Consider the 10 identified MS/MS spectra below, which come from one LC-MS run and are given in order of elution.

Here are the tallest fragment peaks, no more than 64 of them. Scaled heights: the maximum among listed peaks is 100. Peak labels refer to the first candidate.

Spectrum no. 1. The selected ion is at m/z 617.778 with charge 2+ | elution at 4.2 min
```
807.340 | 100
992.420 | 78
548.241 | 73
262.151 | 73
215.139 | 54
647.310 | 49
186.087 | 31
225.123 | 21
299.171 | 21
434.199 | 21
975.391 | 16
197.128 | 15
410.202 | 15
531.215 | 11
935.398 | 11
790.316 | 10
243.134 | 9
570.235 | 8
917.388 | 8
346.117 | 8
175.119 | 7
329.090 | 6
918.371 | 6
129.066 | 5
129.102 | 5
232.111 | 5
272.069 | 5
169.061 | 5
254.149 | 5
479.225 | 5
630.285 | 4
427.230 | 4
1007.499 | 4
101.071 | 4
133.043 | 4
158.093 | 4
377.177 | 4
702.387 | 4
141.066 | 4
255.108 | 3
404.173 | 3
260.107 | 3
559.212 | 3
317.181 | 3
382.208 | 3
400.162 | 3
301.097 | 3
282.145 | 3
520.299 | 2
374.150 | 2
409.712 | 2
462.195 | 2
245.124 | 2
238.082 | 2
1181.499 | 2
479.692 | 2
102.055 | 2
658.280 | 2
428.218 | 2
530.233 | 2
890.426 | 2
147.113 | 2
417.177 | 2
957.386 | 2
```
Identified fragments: 175.12 y1; 262.15 y2; 377.18 y3; 434.20 y4; 548.24 y5; 647.31 y6; 807.34 y7; 404.17 y7^2; 935.40 y8; 992.42 y9; 243.13 b2; 428.22 b4; 158.09 y1-17; 245.12 y2-17; 530.23 y5-18; 531.22 y5-17; 630.29 y6-17; 790.32 y7-17; 917.39 y8-18; 918.37 y8-17; 975.39 y9-17; 225.12 b2-18; 282.15 b3-18; 410.20 b4-18; 570.24 b5-18; 102.06 a1; 215.14 a2; 186.09 int. GQ; 232.11 int. C[+57.0215]V-28; 260.11 int. C[+57.0215]V; 299.17 int. LGQ; 346.12 int. GQC[+57.0215]; 374.15 int. C[+57.0215]VN; 101.07 Imm-Q; 133.04 Imm-C(cam)
Candidate: ELGQC[+57.0215]VNGDSR 99%
Matched intensity: 86%
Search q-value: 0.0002
Residues the ladder does not order: E1-L2

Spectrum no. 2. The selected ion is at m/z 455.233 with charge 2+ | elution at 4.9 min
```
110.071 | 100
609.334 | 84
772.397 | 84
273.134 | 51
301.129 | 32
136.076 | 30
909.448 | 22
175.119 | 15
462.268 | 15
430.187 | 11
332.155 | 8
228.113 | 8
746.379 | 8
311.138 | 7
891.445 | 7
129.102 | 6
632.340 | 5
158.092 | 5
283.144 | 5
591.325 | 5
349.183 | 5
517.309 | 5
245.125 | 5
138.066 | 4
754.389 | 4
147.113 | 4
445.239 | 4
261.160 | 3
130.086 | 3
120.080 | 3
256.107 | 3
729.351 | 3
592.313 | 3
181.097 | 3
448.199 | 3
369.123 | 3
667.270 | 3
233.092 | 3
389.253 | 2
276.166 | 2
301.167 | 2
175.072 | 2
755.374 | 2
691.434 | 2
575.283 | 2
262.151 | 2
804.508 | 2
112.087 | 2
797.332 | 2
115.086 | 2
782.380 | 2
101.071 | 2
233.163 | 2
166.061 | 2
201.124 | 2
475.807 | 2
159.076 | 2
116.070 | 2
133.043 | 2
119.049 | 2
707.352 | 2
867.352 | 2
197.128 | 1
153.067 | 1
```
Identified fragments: 175.12 y1; 262.15 y2; 349.18 y3; 462.27 y4; 609.33 y5; 772.40 y6; 301.13 b2; 448.20 b3; 158.09 y1-17; 245.13 y2-17; 332.16 y3-17; 445.24 y4-17; 591.33 y5-18; 592.31 y5-17; 754.39 y6-18; 755.37 y6-17; 430.19 b3-18; 273.13 a2; 175.07 int. SS; 201.12 int. LS; 233.16 int. FL-28; 261.16 int. FL; 283.14 int. YF-28; 311.14 int. YF; 110.07 Imm-H; 112.09 Imm-R-17; 120.08 Imm-F; 136.08 Imm-Y
Candidate: HYFLSSR 99%
Matched intensity: 80%
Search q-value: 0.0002
Residues the ladder does not order: none

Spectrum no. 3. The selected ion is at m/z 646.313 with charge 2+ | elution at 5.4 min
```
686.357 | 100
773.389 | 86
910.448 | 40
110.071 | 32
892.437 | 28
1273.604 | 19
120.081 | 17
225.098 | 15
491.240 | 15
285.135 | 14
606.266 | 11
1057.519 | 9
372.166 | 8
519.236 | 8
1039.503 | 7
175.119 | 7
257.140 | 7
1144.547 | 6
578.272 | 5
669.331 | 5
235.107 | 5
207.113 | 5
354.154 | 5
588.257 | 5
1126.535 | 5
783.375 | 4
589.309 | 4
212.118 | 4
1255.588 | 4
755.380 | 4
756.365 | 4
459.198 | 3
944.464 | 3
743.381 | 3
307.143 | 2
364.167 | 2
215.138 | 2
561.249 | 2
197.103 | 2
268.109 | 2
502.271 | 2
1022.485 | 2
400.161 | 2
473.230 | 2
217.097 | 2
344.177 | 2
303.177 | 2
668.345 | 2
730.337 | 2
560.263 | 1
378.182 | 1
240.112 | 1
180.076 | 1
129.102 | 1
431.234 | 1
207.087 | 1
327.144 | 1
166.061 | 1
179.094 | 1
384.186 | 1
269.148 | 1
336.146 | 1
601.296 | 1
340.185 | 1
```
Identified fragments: 175.12 y1; 303.18 y2; 431.23 y3; 502.27 y4; 589.31 y5; 686.36 y6; 773.39 y7; 910.45 y8; 1057.52 y9; 1144.55 y10; 235.11 b2; 519.24 b4; 606.27 b5; 668.35 y6-18; 669.33 y6-17; 755.38 y7-18; 756.37 y7-17; 892.44 y8-18; 1039.50 y9-18; 1126.54 y10-18; 217.10 b2-18; 364.17 b3-18; 588.26 b5-18; 207.11 a2; 491.24 a4; 578.27 a5; 197.10 int. HS-28; 207.09 int. HS-18; 225.10 int. HS; 257.14 int. FH-28; 285.14 int. FH; 354.15 int. SFH-18; 372.17 int. SFH; 384.19 int. PSAQ; 459.20 int. SFHS; 110.07 Imm-H; 120.08 Imm-F
Candidate: FSFHSPSAQQR 99%
Matched intensity: 87%
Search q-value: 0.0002
Residues the ladder does not order: none

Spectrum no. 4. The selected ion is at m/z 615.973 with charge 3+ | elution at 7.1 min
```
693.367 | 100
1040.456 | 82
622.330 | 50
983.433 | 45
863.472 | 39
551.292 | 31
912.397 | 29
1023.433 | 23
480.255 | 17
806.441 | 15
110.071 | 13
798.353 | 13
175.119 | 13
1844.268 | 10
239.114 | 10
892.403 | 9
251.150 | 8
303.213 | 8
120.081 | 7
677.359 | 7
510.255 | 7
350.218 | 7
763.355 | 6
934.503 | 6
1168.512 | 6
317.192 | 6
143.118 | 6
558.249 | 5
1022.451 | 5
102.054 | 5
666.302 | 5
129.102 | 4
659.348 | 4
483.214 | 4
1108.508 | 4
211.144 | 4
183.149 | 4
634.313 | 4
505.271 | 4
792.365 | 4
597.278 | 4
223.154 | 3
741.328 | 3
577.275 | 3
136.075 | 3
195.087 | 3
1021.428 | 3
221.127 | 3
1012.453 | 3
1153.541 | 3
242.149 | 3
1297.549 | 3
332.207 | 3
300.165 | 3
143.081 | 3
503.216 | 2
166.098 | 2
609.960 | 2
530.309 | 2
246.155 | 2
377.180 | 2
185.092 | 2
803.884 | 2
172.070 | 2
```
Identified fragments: 175.12 y1; 246.16 y2; 317.19 y3; 480.26 y4; 551.29 y5; 622.33 y6; 693.37 y7; 806.44 y8; 863.47 y9; 934.50 y10; 251.15 b2; 350.22 b3; 597.28 b5; 741.33 b7; 798.35 b8; 912.40 b9; 983.43 b10; 1040.46 b11; 1153.54 b12; 577.28 b12^2; 300.17 y3-17; 332.21 b3-18; 666.30 b6-18; 483.21 b10-18^2; 1022.45 b11-18; 1023.43 b11-17; 792.37 b17-17^2; 223.15 a2; 143.08 int. AA; 172.07 int. GN; 242.15 int. AGI; 377.18 int. AAAY; 110.07 Imm-H; 136.08 Imm-Y
Candidate: HLVC[+57.0215]SSGGNAGIAAAYAAR 99%
Matched intensity: 80%
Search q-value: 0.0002
Residues the ladder does not order: H1-L2, C4-S5, S6-G7

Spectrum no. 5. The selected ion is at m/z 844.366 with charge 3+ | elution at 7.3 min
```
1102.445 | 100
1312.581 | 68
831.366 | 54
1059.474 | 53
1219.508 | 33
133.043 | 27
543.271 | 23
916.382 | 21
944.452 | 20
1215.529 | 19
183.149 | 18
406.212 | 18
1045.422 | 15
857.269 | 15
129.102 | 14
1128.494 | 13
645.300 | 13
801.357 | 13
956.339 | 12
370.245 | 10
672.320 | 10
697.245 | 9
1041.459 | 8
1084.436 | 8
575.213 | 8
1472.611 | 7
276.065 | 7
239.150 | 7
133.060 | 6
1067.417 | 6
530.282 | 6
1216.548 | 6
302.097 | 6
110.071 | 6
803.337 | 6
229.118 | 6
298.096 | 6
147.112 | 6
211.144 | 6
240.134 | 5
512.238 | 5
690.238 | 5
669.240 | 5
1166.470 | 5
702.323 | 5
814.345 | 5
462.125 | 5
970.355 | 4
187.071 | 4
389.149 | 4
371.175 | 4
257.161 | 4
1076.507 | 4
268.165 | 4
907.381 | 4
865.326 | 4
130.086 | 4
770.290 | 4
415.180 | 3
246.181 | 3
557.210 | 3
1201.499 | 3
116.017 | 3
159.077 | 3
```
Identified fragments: 147.11 y1; 246.18 y2; 406.21 y3; 543.27 y4; 672.32 y5; 801.36 y6; 916.38 y7; 1045.42 y8; 1102.45 y9; 1215.53 y10; 1312.58 y11; 1472.61 y12; 257.16 b2; 370.25 b3; 645.30 b5; 702.32 b6; 831.37 b7; 944.45 b8; 1059.47 b9; 1219.51 b10; 129.10 y1-18; 130.09 y1-17; 1084.44 y9-18; 239.15 b2-18; 240.13 b2-17; 814.35 b7-17; 1041.46 b9-18; 1201.50 b10-18; 159.08 int. GE-28; 183.15 int. PL-28; 187.07 int. GE; 211.14 int. PL; 229.12 int. LD; 268.17 int. PLG; 276.07 int. C[+57.0215]D; 298.10 int. HC[+57.0215]; 302.10 int. DGE; 371.18 int. C[+57.0215]PL; 389.15 int. LC[+57.0215]D; 415.18 int. DGEL; 462.13 int. C[+57.0215]DGE; 512.24 int. PLGED; 110.07 Imm-H; 133.04 Imm-C(cam)
Candidate: KQLC[+57.0215]DGELDC[+57.0215]PLGEDEEHC[+57.0215]VK 99%
Matched intensity: 84%
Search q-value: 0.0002
Residues the ladder does not order: K1-Q2, C4-D5

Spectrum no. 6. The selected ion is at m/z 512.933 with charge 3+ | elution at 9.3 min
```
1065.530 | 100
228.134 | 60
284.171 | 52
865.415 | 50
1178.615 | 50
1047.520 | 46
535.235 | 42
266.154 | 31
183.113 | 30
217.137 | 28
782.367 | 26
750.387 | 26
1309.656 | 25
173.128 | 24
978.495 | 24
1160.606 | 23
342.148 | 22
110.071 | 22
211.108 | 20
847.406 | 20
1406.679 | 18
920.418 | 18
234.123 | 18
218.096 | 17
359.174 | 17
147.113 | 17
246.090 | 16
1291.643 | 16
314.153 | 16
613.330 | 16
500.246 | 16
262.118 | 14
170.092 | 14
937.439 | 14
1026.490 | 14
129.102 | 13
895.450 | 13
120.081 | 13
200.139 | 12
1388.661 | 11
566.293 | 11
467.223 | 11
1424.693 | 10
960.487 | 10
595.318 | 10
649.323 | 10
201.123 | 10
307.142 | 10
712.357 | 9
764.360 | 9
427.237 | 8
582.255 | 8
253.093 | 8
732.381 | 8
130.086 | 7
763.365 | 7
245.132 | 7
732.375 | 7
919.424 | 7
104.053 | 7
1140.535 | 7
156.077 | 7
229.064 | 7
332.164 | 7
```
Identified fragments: 147.11 y1; 284.17 y2; 500.25 y4; 613.33 y5; 750.39 y6; 865.42 y7; 978.50 y8; 1065.53 y9; 1178.62 y10; 1309.66 y11; 712.36 y12^2; 228.13 b2; 359.17 b3; 129.10 y1-18; 130.09 y1-17; 595.32 y5-18; 732.38 y6-18; 847.41 y7-18; 960.49 y8-18; 1047.52 y9-18; 1160.61 y10-18; 1291.64 y11-18; 1406.68 y12-17; 211.11 b2-17; 342.15 b3-17; 200.14 a2; 173.13 int. LS-28; 183.11 int. LS-18; 201.12 int. LS; 217.14 int. ML-28; 218.10 int. NM-28; 245.13 int. ML; 246.09 int. NM; 253.09 int. DH; 314.15 int. MLS-18; 332.16 int. MLS; 467.22 int. DHLT; 104.05 Imm-M; 110.07 Imm-H
Candidate: LNMLSIDHLTDHK 99%
Matched intensity: 73%
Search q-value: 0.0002
Residues the ladder does not order: T10-D11

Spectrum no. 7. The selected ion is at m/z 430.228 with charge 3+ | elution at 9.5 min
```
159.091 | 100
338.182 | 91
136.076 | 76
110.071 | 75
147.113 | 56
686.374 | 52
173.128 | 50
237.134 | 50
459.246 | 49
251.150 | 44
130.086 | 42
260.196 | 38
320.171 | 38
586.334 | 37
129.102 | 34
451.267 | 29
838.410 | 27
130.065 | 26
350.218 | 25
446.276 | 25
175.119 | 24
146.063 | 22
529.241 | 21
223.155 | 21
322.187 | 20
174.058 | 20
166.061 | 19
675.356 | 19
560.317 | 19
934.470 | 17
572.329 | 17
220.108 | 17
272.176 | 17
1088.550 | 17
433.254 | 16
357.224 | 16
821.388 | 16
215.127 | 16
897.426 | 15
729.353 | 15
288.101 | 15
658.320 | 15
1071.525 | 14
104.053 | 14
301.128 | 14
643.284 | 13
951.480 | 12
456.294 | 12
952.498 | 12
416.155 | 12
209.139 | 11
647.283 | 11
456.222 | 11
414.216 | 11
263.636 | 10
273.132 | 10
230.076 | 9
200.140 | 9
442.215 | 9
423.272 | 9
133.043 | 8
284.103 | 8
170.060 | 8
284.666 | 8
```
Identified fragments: 147.11 y1; 260.20 y2; 446.28 y3; 560.32 y4; 838.41 y6; 951.48 y7; 1088.55 y8; 338.18 b3; 451.27 b4; 729.35 b6; 129.10 y1-18; 130.09 y1-17; 215.13 y3-17^2; 658.32 y5-17; 821.39 y6-17; 934.47 y7-17; 1071.53 y8-17; 320.17 b3-18; 433.25 b4-18; 173.13 a2; 423.27 a4; 209.14 int. VH-28; 223.16 int. HL-28; 230.08 int. DN; 237.13 int. VH; 251.15 int. HL; 273.13 int. NW-28; 301.13 int. NW; 350.22 int. VHL; 414.22 int. HLY; 416.16 int. DNW; 529.24 int. HLYD; 110.07 Imm-H; 136.08 Imm-Y; 159.09 Imm-W
Candidate: TVHLYDNWIK 99%
Matched intensity: 67%
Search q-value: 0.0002
Residues the ladder does not order: T1-V2, Y5-D6

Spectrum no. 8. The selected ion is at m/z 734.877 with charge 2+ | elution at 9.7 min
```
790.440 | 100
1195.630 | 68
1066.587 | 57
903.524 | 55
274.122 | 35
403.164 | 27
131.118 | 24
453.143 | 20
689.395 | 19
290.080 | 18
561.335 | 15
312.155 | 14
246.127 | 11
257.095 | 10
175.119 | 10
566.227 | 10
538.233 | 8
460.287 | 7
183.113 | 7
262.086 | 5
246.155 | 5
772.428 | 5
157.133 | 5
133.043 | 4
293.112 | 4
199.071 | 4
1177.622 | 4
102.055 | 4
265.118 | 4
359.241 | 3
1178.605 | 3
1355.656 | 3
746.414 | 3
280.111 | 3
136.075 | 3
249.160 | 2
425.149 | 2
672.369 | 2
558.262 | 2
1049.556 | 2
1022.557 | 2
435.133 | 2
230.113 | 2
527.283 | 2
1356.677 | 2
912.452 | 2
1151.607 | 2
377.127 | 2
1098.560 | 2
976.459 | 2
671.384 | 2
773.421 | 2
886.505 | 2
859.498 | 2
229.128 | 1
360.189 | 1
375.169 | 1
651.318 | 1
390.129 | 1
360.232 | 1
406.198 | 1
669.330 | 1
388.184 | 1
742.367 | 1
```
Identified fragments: 175.12 y1; 246.16 y2; 359.24 y3; 460.29 y4; 561.34 y5; 689.40 y6; 790.44 y7; 903.52 y8; 1066.59 y9; 1195.63 y10; 1355.66 y11; 274.12 b2; 403.16 b3; 566.23 b4; 229.13 y2-17; 671.38 y6-18; 672.37 y6-17; 772.43 y7-18; 773.42 y7-17; 886.51 y8-17; 1049.56 y9-17; 1177.62 y10-18; 1178.61 y10-17; 669.33 y11-18^2; 246.13 a2; 375.17 a3; 538.23 a4; 230.11 int. TQ; 262.09 int. C[+57.0215]E-28; 265.12 int. EY-28; 290.08 int. C[+57.0215]E; 293.11 int. EY; 388.18 int. EYI-18; 406.20 int. EYI; 435.13 int. C[+57.0215]EY-18; 453.14 int. C[+57.0215]EY; 102.06 Imm-E; 133.04 Imm-C(cam); 136.08 Imm-Y
Candidate: LC[+57.0215]EYITQTTLAR 99%
Matched intensity: 84%
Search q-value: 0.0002
Residues the ladder does not order: none

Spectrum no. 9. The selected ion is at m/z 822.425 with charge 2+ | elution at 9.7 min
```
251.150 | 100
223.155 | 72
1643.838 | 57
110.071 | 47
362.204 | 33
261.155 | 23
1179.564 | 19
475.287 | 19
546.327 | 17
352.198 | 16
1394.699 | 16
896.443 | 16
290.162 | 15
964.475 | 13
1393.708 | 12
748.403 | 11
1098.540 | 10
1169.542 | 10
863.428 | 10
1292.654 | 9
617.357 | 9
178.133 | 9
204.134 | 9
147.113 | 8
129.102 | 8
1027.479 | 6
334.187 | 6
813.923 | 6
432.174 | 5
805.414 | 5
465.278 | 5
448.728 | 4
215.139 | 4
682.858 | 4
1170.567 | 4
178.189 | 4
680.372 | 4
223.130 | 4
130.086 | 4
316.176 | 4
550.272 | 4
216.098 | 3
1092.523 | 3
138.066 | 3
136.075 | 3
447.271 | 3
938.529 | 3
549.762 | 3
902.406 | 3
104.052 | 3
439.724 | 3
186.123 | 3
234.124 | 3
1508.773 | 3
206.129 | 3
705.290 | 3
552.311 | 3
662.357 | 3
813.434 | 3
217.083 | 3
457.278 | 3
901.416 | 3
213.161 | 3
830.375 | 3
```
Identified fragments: 147.11 y1; 204.13 y2; 261.16 y3; 362.20 y4; 475.29 y5; 546.33 y6; 617.36 y7; 748.40 y8; 863.43 y9; 964.48 y10; 1092.52 y11; 1179.56 y12; 1292.65 y13; 1393.71 y14; 251.15 b2; 352.20 b3; 465.28 b4; 552.31 b5; 680.37 b6; 896.44 b8; 448.73 b8^2; 1027.48 b9; 1098.54 b10; 549.76 b10^2; 1169.54 b11; 129.10 y1-18; 130.09 y1-17; 186.12 y2-18; 457.28 y5-18; 334.19 b3-18; 447.27 b4-18; 662.36 b6-18; 439.72 b8-18^2; 223.16 a2; 813.43 p-18^2; 813.92 p-17^2; 1643.84 p; 215.14 int. LT; 216.10 int. SQ; 217.08 int. TD; 432.17 int. SQTD; 104.05 Imm-M; 110.07 Imm-H; 1394.70 y14 isotope
Candidate: HLTLSQTDMAALTGGK 99%
Matched intensity: 88%
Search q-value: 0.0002
Residues the ladder does not order: H1-L2

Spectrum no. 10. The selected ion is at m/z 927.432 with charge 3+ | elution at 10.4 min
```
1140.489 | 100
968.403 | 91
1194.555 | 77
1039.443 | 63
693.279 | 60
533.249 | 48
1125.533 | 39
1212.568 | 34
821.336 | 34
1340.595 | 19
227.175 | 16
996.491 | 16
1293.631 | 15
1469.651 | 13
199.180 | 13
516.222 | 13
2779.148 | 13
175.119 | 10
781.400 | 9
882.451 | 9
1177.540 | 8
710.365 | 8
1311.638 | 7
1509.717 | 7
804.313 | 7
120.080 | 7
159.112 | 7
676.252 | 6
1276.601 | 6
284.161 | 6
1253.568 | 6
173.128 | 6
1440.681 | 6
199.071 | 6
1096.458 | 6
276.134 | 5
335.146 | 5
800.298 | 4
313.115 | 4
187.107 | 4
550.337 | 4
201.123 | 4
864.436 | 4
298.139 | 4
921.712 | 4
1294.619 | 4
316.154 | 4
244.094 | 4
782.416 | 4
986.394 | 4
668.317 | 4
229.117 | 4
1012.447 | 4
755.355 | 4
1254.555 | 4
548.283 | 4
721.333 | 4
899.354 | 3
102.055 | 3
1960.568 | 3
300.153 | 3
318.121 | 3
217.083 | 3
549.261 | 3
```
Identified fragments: 175.12 y1; 335.15 y2; 533.25 y4; 693.28 y5; 821.34 y6; 968.40 y7; 1039.44 y8; 1140.49 y9; 1253.57 y10; 1340.60 y11; 1469.65 y12; 227.18 b2; 550.34 b5; 710.37 b6; 781.40 b7; 882.45 b8; 996.49 b9; 1125.53 b10; 1212.57 b11; 1311.64 b12; 1440.68 b13; 318.12 y2-17; 516.22 y4-17; 676.25 y5-17; 804.31 y6-17; 864.44 b8-18; 1194.56 b11-18; 1293.63 b12-18; 1294.62 b12-17; 1509.72 b14-18; 755.36 b14-18^2; 199.18 a2; 159.11 int. VS-28; 173.13 int. SI-28; 187.11 int. VS; 199.07 int. ES-18; 201.12 int. SI; 217.08 int. ES; 229.12 int. VE; 244.09 int. NE; 276.13 int. FQ; 102.06 Imm-E; 120.08 Imm-F
Candidate: ILVSHC[+57.0215]ATNESVESITAFQC[+57.0215]PTC[+57.0215]R 99%
Matched intensity: 89%
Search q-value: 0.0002
Residues the ladder does not order: V3-H5, P21-T22

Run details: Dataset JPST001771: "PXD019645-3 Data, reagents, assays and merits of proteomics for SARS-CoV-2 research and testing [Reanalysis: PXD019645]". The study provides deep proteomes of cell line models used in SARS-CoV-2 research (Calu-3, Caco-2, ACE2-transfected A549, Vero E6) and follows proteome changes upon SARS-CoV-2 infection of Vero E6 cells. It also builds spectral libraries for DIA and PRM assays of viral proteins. Conditions of this sample: material: cells. Protein cleavage by trypsin. Mass spectrometer used: Orbitrap Fusion Lumos.